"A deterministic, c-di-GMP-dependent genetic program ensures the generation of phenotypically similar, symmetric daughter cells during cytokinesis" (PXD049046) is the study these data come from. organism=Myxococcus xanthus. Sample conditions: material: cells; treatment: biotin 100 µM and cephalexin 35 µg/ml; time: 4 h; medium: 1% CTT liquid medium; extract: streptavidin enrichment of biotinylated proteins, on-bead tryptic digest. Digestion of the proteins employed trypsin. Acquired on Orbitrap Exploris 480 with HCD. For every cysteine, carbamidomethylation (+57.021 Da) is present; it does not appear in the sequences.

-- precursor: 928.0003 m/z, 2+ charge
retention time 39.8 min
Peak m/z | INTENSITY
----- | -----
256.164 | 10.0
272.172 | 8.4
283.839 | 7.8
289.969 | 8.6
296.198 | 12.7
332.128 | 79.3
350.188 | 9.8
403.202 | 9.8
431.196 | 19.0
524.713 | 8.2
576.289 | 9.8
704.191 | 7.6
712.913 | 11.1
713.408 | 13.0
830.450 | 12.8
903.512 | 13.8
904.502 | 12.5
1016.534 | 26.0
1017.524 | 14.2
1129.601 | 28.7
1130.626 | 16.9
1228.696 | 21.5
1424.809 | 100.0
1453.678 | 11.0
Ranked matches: {"MAEVPVVLWTNFPVPR": 0.90}
Molecular formula: C88H135N21O21S
Explained intensity: 70%
Neutral mass: 1853.986 Da
Peak annotations: 272.17 is y2, 296.20 is int VPV, 332.13 is b3, 403.20 is a4, 431.20 is b4, 712.91 is y12 2+, 830.45 is y7, 1016.53 is y8, 1129.60 is y9, 1228.70 is y10, 1424.81 is y12